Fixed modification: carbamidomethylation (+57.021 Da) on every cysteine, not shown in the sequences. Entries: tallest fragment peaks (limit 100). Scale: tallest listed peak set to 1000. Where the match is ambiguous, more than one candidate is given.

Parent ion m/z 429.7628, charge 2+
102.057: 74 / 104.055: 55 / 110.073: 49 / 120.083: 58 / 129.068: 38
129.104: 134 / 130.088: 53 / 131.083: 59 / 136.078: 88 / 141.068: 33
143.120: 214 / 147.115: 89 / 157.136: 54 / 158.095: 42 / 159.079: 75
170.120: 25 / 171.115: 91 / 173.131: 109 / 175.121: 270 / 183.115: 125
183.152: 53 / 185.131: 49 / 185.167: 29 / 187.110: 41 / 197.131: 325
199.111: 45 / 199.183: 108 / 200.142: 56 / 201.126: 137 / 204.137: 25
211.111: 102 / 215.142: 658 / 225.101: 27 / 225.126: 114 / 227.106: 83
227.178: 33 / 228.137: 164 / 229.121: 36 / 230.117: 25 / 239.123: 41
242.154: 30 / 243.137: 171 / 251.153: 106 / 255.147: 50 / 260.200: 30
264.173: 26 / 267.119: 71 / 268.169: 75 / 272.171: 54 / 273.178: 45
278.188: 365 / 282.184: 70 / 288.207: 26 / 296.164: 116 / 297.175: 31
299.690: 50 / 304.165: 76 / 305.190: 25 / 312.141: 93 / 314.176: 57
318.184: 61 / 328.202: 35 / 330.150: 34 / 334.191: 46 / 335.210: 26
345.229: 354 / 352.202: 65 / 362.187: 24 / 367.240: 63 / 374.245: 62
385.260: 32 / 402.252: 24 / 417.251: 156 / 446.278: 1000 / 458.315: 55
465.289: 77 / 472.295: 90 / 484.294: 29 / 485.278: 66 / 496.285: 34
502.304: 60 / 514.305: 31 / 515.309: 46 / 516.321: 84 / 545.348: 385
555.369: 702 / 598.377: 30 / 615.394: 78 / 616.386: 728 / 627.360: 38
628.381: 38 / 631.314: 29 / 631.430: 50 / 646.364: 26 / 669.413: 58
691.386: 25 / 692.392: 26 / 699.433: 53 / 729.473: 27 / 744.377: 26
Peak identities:
- y1, 175.12
- y2, 288.21
- y3, 345.23
- y4, 446.28
- y5, 545.35
- y5^2+, 273.18
- y6, 616.39
- y7, 729.47
- b2, 243.14
- b3, 314.18
- y1-NH3, 158.10
- y3-NH3, 328.20
- y5-H2O^2+, 264.17
- y6-H2O, 598.38
- y6-H2O^2+, 299.69
- b2-H2O, 225.13
- b3-H2O, 296.16
- b5-H2O, 496.29
- a1, 102.06
- a2, 215.14
- int TG-CO, 131.08
- int TG-H2O, 141.07
- int AV-CO, 143.12
- int LA-CO, 157.14
- int TG, 159.08
- int AV, 171.12
- int VT-CO, 173.13
- int VT-H2O, 183.12
- int LA, 185.13
- int VT, 201.13
Leading candidate: ELAVTGLR
Probability: 99%
Alternatives: -
Theoretical neutral mass: 857.4971 Da | Error: +16.3 ppm | Explained intensity: 50% | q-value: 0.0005 | Measured neutral mass: 857.511 Da

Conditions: Conditions of this sample: material: bacterial cells; medium: meat simulation medium; time: exponential growth phase. Enzyme: trypsin. Measured on Q Exactive HF-X (HCD).